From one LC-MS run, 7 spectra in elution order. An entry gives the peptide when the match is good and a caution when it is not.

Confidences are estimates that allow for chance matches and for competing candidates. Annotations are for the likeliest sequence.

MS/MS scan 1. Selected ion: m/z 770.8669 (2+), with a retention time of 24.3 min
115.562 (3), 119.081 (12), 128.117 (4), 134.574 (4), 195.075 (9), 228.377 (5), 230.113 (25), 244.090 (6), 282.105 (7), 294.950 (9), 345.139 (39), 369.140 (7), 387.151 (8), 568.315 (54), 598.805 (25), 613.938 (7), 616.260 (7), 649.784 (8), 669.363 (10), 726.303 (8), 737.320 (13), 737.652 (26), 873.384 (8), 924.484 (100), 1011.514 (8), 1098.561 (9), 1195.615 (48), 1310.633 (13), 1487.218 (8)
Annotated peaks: 568.315 y5, 669.363 y6 +T, 924.484 y9 +PGT, 1011.514 y10 +S, 1098.561 y11 +S, 1195.615 y12 +P, 1310.633 y13 +D, 230.113 b2 +TQ, 345.139 b3 +D, 616.260 b6 +PSS, 244.090 int. QD, 387.151 int. DPSS
Ranked matches:
1) TQDPSSPGTTPPQAR with an M+1 precursor	90%

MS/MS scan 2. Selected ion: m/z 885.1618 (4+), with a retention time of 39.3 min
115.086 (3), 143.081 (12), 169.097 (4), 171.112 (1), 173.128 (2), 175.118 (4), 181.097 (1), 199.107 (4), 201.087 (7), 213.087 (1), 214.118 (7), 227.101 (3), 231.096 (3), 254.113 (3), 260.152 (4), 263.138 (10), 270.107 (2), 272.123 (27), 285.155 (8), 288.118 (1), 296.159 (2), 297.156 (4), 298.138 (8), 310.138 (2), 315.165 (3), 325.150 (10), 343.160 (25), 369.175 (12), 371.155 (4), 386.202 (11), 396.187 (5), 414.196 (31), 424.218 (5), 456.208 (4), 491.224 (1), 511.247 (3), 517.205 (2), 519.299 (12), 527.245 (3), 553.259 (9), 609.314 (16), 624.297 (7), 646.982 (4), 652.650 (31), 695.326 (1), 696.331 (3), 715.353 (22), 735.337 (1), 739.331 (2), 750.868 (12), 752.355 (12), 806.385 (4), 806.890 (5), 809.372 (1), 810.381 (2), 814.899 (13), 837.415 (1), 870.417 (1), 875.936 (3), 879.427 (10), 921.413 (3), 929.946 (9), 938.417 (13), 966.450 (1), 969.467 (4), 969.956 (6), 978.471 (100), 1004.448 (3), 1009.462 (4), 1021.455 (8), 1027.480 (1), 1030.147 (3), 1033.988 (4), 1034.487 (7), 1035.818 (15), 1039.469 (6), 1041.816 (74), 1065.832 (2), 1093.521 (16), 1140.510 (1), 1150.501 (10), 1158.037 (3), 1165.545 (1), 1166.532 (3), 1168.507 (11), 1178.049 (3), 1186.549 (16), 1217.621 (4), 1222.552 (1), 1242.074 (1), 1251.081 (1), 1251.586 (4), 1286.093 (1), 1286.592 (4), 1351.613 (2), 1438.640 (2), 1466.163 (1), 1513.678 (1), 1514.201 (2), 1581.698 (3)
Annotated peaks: 175.118 y1 +R, 519.299 y4 +TSR, 260.152 y4^2, 1217.621 y11, 609.314 y11^2, 715.353 y13^2 +PD, 750.868 y14^2 +A, 814.899 y15^2 +Q, 879.427 y16^2 +E, 929.946 y17^2 +T, 978.471 y18^2 +P, 652.650 y18^3, 1093.521 y20^2 +TE, 1158.037 y21^2 +E, 1186.549 y22^2 +G, 1286.093 y24^2 +AQ, 1009.462 y28^3, 1041.816 y29^3 +P, 143.081 b2 +AA, 272.123 b3 +E, 343.160 b4 +A, 414.196 b5 +A, 511.247 b6 +P, 837.415 b9 +PTQ, 966.450 b10 +E, 1165.545 b12 +AQ, 1351.613 b14 +GE, 1581.698 b16 +TE, 806.385 y15-NH3^2, 870.417 y16-H2O^2, 969.467 y18-H2O^2, 969.956 y18-NH3^2, 1033.988 y19-H2O^2, 1034.487 y19-NH3^2, 1242.074 y23-NH3^2, 254.113 b3-H2O, 325.150 b4-H2O, 396.187 b5-H2O, 115.086 a2, 315.165 a4, 386.202 a5, 169.097 int. AP, 171.112 int. PT-CO, 181.097 int. PT-H2O, 199.107 int. PT, 201.087 int. AE, 213.087 int. PD, 227.101 int. EP, 231.096 int. ET, 270.107 int. GET-H2O, 288.118 int. GET, 296.159 int. PPT, 297.156 int. QAP, 369.175 int. EAAP, 424.218 int. PPTQ, 456.208 int. PTQE, 527.245 int. PTQEA, 553.259 int. PPTQE, 624.297 int. PPTQEA, 806.890 y15-NH3^2 iso1, 1286.592 y24^2 iso1
Ranked matches:
1) AAEAAPPTQEAQGETEPTEQAPDALEQAADTSRR with an M+1 precursor	90%

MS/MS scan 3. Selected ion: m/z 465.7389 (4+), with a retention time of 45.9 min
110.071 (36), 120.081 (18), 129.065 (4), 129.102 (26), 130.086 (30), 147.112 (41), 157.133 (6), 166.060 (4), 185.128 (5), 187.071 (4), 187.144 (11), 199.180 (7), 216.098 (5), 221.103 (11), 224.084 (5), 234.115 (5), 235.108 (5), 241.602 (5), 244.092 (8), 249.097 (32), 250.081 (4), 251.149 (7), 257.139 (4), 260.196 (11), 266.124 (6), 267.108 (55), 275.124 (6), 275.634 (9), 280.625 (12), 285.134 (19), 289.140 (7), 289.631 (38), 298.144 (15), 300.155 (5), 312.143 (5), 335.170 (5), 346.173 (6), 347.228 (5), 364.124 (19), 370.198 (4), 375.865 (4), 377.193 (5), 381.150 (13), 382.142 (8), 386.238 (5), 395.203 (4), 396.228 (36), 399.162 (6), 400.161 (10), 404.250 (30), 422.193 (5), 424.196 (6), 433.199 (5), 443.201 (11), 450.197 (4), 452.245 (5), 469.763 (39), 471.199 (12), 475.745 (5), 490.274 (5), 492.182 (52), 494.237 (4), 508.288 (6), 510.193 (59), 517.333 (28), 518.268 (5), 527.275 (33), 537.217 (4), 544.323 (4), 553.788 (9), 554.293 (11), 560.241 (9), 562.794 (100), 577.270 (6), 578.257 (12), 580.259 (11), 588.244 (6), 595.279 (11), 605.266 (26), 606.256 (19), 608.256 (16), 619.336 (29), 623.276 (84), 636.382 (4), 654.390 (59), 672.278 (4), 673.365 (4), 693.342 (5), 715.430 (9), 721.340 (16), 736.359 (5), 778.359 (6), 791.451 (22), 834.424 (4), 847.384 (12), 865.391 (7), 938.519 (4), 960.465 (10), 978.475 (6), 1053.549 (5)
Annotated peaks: 147.112 y1 +K, 260.196 y2 +I, 347.228 y3 +S, 404.250 y4 +G, 517.333 y5 +I, 654.390 y6 +H, 791.451 y7 +H, 396.228 y7^2, 938.519 y8 +F, 469.763 y8^2, 1053.549 y9 +D, 527.275 y9^2, 562.794 y10^2 +A, 619.336 y11^2 +L, 267.108 b2 +EH, 381.150 b3 +N, 510.193 b4 +Q(+0.98), 623.276 b5 +L, 312.143 b5^2, 736.359 b6 +L, 129.102 y1-H2O, 130.086 y1-NH3, 386.238 y4-H2O, 636.382 y6-H2O, 518.268 y9-H2O^2, 553.788 y10-H2O^2, 249.097 b2-H2O, 364.124 b3-NH3, 492.182 b4-H2O, 605.266 b5-H2O, 606.256 b5-NH3, 595.279 a5, 157.133 int. LA-CO, 185.128 int. LA, 187.071 int. AD, 216.098 int. NQ(+0.98)-CO, 244.092 int. NQ(+0.98), 251.149 int. HI, 257.139 int. FH-CO, 275.124 int. HH, 285.134 int. FH, 300.155 int. LAD, 395.203 int. HIGS, 400.161 int. DFH, 422.193 int. FHH, 471.199 int. ADFH, 494.237 int. HNQ(+0.98)L, 537.217 int. DFHH, 110.071 imm(H), 120.081 imm(F), 554.293 y10-H2O^2 iso1
Ranked matches:
1) EHNQ(+0.98)LLADFHHIGSIK	60%
2) EHN(+0.98)QLLADFHHIGSIK	35%
These differ only in where the modification sits.

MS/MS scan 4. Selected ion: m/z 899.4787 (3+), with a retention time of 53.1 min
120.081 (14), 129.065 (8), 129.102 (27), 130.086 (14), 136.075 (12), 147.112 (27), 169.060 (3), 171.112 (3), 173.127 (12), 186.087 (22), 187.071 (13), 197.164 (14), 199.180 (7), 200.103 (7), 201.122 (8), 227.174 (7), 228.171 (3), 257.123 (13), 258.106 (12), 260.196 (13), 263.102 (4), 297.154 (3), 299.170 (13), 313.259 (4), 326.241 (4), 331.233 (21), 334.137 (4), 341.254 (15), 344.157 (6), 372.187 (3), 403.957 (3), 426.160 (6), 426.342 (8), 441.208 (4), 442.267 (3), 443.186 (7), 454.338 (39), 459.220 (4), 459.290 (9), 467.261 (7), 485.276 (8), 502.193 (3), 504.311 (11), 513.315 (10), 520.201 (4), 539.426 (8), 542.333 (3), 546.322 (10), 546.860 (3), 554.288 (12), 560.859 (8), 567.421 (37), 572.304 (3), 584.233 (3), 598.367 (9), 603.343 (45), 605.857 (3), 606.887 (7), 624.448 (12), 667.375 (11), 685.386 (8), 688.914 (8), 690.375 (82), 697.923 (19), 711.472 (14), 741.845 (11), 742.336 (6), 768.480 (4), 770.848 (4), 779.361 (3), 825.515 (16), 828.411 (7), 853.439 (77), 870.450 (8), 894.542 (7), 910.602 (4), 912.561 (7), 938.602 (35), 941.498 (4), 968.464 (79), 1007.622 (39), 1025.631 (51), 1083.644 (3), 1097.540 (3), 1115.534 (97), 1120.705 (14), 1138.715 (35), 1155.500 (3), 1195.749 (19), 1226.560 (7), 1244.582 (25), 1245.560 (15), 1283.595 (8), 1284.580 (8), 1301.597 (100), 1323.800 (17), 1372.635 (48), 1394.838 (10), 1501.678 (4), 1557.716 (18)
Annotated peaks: 147.112 y1 +K, 260.196 y2 +I, 331.233 y3 +A, 459.290 y4 +Q, 546.322 y5 +S, 603.343 y6 +G, 690.375 y7 +S, 853.439 y8 +Y, 968.464 y9 +D, 1115.534 y10 +F, 1244.582 y11 +E, 1301.597 y12 +G, 1372.635 y13 +A, 1557.716 y15 +GQ, 779.361 y15^2, 228.171 b2 +KV, 341.254 b3 +L, 454.338 b4 +I, 567.421 b5 +L, 624.448 b6 +G, 711.472 b7 +S, 825.515 b9 +GG, 938.602 b10 +L, 1025.631 b11 +S, 513.315 b11^2, 1138.715 b12 +I, 1195.749 b13 +G, 598.367 b13^2, 1323.800 b14 +Q, 1394.838 b15 +A, 697.923 b15^2, 129.102 y1-H2O, 130.086 y1-NH3, 442.267 y4-NH3, 1226.560 y11-H2O, 1283.595 y12-H2O, 1284.580 y12-NH3, 741.845 y14-H2O^2, 742.336 y14-NH3^2, 770.848 y15-NH3^2, 1007.622 b11-H2O, 504.311 b11-H2O^2, 1120.705 b12-H2O, 560.859 b12-H2O^2, 688.914 b15-H2O^2, 313.259 a3, 426.342 a4, 539.426 a5, 910.602 a10, 129.065 int. AG, 169.060 int. GE-H2O, 171.112 int. LG, 173.127 int. LS-CO, 186.087 int. GQ, 187.071 int. GE, 199.180 int. LI-CO, 200.103 int. QA, 201.122 int. LS, 227.174 int. LI, 257.123 int. GQA, 258.106 int. AGE, 263.102 int. FD, 299.170 int. IGQ, 326.241 int. VLI, 334.137 int. GEF, 344.157 int. GSQA, 120.081 imm(F), 136.075 imm(Y)
Ranked matches:
1) KVLILGSGGLSIGQAGEFDYSGSQAIK with an M+1 precursor	90%

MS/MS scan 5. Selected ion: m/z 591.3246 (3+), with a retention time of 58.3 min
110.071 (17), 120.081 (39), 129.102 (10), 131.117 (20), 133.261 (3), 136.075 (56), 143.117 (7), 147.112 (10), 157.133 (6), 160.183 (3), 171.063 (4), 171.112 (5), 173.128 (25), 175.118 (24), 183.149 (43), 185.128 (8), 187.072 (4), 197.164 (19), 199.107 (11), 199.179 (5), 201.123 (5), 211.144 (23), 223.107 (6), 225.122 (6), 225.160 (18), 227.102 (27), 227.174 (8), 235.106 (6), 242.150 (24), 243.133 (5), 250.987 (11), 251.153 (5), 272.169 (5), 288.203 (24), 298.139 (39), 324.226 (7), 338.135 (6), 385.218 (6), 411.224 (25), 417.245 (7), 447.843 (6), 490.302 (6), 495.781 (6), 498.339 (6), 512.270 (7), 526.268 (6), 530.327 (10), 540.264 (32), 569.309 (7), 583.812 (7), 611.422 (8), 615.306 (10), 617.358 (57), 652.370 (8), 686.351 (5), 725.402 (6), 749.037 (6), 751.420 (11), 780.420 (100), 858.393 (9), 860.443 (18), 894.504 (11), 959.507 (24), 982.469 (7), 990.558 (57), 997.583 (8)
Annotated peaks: 175.118 y1 +R, 288.203 y2 +L, 417.245 y3 +E, 530.327 y4 +L, 617.358 y5 +S, 780.420 y6 +Y, 990.558 y8 +PI, 495.781 y8^2, 242.150 b2 +LQ, 652.370 b6, 225.122 b2-NH3, 860.443 b8-H2O, 298.139 int. PEA, 411.224 int. PEAL, 540.264 int. PEALE, 136.075 imm(Y)
Ranked matches:
1) LQPEALEPIYSLELR with an M+1 precursor	90%

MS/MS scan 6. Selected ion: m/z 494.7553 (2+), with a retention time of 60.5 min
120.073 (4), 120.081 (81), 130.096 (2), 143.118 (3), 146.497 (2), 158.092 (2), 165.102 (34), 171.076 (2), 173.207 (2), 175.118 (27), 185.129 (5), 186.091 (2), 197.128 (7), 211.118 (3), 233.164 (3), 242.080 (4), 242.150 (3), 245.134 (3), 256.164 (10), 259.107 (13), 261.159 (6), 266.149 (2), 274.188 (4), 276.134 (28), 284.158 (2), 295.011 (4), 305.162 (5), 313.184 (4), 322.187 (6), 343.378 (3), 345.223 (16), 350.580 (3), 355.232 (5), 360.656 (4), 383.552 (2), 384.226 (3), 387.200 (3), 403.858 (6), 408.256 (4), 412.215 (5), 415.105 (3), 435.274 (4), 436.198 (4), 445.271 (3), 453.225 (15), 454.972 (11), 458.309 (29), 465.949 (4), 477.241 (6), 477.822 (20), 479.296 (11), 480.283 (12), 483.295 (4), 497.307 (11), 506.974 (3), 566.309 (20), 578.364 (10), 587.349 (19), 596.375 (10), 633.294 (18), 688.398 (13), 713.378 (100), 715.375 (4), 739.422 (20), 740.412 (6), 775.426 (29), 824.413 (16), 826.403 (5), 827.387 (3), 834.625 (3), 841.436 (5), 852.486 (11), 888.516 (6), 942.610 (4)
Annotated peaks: 175.118 y1 +R, 322.187 y2 +F, 453.225 y3 +M, 566.309 y4 +L, 713.378 y5 +F, 841.436 y6 +Q, 276.134 b2 +FQ, 158.092 y1-NH3, 305.162 y2-NH3, 436.198 y3-NH3, 824.413 y6-NH3, 259.107 b2-NH3, 233.164 int. FL-CO, 261.159 int. FL, 120.081 imm(F)
Ranked matches:
1) FQFLMFR	99%

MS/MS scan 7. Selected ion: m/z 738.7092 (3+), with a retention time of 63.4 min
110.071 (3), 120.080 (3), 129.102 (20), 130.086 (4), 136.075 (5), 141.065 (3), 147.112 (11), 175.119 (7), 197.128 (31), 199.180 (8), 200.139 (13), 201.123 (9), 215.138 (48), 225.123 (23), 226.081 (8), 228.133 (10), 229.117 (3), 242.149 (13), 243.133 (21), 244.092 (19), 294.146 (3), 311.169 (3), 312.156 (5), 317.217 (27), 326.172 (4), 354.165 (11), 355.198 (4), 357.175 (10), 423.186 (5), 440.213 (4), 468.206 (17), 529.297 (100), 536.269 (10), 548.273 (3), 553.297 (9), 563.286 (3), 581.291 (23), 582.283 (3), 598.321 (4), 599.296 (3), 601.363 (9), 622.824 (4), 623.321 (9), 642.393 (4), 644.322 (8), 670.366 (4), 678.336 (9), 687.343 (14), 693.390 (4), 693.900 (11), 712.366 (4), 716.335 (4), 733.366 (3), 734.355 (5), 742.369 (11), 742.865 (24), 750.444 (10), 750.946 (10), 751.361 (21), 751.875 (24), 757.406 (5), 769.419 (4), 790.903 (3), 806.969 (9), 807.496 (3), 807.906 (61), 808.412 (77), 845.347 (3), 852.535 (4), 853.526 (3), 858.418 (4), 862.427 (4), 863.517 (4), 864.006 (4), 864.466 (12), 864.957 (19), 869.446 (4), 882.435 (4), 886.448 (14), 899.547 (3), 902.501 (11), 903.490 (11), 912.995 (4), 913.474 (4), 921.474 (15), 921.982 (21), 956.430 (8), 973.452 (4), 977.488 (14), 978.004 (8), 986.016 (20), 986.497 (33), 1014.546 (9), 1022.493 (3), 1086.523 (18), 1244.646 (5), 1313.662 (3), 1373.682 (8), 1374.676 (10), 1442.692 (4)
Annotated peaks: 147.112 y1 +K, 317.217 y3 +GL, 529.297 y5 +PD, 644.322 y6 +D, 757.406 y7 +L, 886.448 y8 +E, 1014.546 y9 +K, 1244.646 y11 +TE, 622.824 y11^2, 1373.682 y12 +E, 687.343 y12^2, 751.361 y13^2 +Q, 807.906 y14^2 +I, 864.466 y15^2 +I, 921.474 y16^2 +N, 986.016 y17^2 +E, 243.133 b2 +EL, 599.296 b5 +ENI, 129.102 y1-H2O, 130.086 y1-NH3, 563.286 y10-H2O^2, 678.336 y12-H2O^2, 742.369 y13-H2O^2, 742.865 y13-NH3^2, 977.488 y17-NH3^2, 225.123 b2-H2O, 354.165 b3-H2O, 468.206 b4-H2O, 581.291 b5-H2O, 582.283 b5-NH3, 882.435 b15-H2O^2, 215.138 a2, 200.139 int. NI-CO, 201.123 int. LD-CO, 226.081 int. EN-H2O, 228.133 int. NI, 229.117 int. LD, 242.149 int. IQ, 244.092 int. EN, 326.172 int. LDP, 357.175 int. LEN, 623.321 y11^2 iso1, 808.412 y14^2 iso1, 921.982 y16^2 iso1, 1374.676 y12 iso1
Ranked matches:
1) ELENIIQETEKELDPDGLK with an M+1 precursor	90%

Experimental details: The origin of the sample is Homo sapiens. The digestion used trypsin. Spectra were acquired by HCD fragmentation.